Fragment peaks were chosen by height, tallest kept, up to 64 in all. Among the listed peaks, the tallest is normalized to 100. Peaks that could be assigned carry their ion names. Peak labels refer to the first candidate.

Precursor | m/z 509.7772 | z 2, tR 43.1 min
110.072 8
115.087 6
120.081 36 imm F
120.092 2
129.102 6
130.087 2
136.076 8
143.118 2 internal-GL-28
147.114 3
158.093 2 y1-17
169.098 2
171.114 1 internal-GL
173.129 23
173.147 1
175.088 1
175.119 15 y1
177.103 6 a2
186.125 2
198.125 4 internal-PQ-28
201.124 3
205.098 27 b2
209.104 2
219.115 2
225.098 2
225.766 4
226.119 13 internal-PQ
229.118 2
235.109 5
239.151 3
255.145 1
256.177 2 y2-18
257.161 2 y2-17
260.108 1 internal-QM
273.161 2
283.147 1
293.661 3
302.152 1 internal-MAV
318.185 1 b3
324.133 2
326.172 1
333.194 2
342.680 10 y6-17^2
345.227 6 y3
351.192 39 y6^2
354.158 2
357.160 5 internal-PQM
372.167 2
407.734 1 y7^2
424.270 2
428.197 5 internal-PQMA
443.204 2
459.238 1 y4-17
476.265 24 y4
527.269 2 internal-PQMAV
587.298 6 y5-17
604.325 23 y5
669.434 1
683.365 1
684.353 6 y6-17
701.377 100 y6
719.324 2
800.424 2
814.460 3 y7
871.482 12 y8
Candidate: FGLPQMAVR 99%
Modified residues: none
Precursor error: -3.1 ppm
Share of listed intensity explained: 76%
Bond coverage: 7 of 8
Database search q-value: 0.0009
Measured neutral mass: 1017.540 Da
Residues whose order the peaks leave open: A7-V8

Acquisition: Proteins were digested with trypsin. The experiment used HCD for fragmentation.